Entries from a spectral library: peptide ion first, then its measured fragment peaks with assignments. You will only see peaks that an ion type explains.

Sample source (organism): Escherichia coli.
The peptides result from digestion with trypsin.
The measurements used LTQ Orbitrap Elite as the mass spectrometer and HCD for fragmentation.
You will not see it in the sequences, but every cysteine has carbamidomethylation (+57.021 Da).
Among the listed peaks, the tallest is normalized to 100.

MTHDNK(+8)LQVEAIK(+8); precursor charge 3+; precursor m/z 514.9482
[101.072, 8%] imm. Q
[104.053, 37%] imm. M
[110.072, 34%] imm. H
[137.117, 75%] y1-H2O
[155.127, 87%] y1
[201.088, 8%] internal EA
[205.101, 44%] a2
[229.120, 12%] internal VE
[233.096, 17%] b2
[239.115, 20%] internal TH
[242.153, 13%] internal LQ
[253.094, 24%] internal HD
[268.212, 21%] y2
[300.156, 18%] internal VEA
[339.248, 23%] y3
[352.144, 9%] b3-H2O
[354.142, 11%] internal THD
[370.156, 11%] b3
[424.706, 7%] b7^2
[428.211, 9%] internal QVEA
[437.586, 100%] y11^3
[468.292, 23%] y4
[471.269, 44%] y12^3
[485.185, 15%] b4
[488.734, 8%] b8^2
[503.245, 15%] internal HDNK(+8)
[509.264, 9%] precursor-NH3^3
[529.832, 13%] y9^2
[538.263, 10%] b9^2
[567.360, 39%] y5
[587.347, 26%] y10^2
[599.209, 9%] b5
[602.782, 14%] b10^2
[638.318, 17%] b11^2
Estimated probability: 99%

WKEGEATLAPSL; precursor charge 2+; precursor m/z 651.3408
[132.103, 3%] y1
[141.104, 1%] internal AP-CO
[157.098, 11%] internal PS-CO
[159.093, 4%] imm. W
[167.083, 2%] internal PS-H2O
[169.099, 3%] internal AP
[185.092, 31%] internal PS
[201.126, 2%] y2-H2O
[219.134, 16%] y2
[256.131, 2%] internal APS
[298.155, 4%] b2-NH3
[298.182, 4%] y3-H2O
[315.181, 4%] b2
[316.187, 100%] y3
[387.224, 9%] y4
[415.212, 1%] internal EATL
[444.220, 2%] b3
[449.222, 2%] b8-H2O^2
[458.228, 2%] b8^2
Estimated probability: 99%

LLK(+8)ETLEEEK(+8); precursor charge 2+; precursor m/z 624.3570
[102.056, 4%] imm. E
[137.117, 100%] y1-H2O
[155.127, 19%] y1
[199.181, 82%] a2
[227.176, 20%] b2
[266.159, 17%] y2-H2O
[284.170, 23%] y2
[326.172, 3%] internal ETL-H2O
[344.180, 3%] internal ETL
[372.175, 3%] internal LEE
[395.203, 7%] y3-H2O
[413.211, 10%] y3
[473.219, 4%] internal ETLE
[480.286, 3%] internal LK(+8)ET
[492.327, 14%] b4
[502.264, 21%] y8-H2O^2
[511.273, 73%] y8^2
[542.256, 12%] y4
[567.815, 30%] y9^2
Estimated probability: 99%